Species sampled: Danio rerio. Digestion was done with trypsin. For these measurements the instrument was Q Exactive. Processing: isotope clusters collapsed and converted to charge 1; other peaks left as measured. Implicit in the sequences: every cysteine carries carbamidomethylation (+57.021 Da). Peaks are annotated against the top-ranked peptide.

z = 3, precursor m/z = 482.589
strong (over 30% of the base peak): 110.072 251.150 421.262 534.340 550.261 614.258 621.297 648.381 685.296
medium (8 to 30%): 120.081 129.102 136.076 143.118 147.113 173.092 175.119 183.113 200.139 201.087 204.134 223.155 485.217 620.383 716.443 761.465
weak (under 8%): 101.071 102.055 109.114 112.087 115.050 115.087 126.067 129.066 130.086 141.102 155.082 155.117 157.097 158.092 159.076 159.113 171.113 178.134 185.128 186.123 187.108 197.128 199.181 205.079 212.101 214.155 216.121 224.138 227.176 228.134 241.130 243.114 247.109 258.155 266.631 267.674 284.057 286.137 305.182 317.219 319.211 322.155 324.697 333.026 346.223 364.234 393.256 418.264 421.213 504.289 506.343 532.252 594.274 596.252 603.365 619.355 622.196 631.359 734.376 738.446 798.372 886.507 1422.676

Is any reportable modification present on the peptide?
Yes (oxidation on M11).

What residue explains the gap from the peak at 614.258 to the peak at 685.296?
The spacing comes out at 71.038. That corresponds to alanine (A), residue mass 71.037.

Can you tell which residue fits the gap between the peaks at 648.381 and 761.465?
The two peaks differ by 113.084; this matches leucine or isoleucine (L/I), residue mass 113.084.

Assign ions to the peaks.
* 175.119 = y_1 +R
* 322.155 = y_2 +M[Oxidation]
* 485.217 = y_3 +Y
* 243.114 = y_3(2+)
* 614.258 = y_4 +E
* 685.296 = y_5 +A
* 798.372 = y_6 +I
* 251.150 = b_2 +HI
* 364.234 = b_3 +L
* 534.340 = b_5 +GL
* 267.674 = b_5(2+)
* 648.381 = b_6 +N
* 324.697 = b_6(2+)
* 761.465 = b_7 +I
* 158.092 = y_1-NH3
* 258.155 = y_2-CH4SO
* 550.261 = y_4-CH4SO
* 596.252 = y_4-H2O
* 621.297 = y_5-CH4SO
* 346.223 = b_3-H2O
* 631.359 = b_6-NH3
* 223.155 = a_2
* 506.343 = a_5
* 620.383 = a_6
* 143.118 = internal LG-CO
* 171.113 = internal LG
* 173.092 = internal AE-CO
* 185.128 = internal IA
* 199.181 = internal IL-CO
* 200.139 = internal LN-CO
* 201.087 = internal AE
* 227.176 = internal IL
* 228.134 = internal LN
* 102.055 = E immonium
* 110.072 = H immonium
* 112.087 = R-NH3 immonium
* 136.076 = Y immonium

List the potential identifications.
HILGLNIAEYM[Oxidation]R
Certainty: 99%

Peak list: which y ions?
y1, y2, y3, y4, y5 and y6.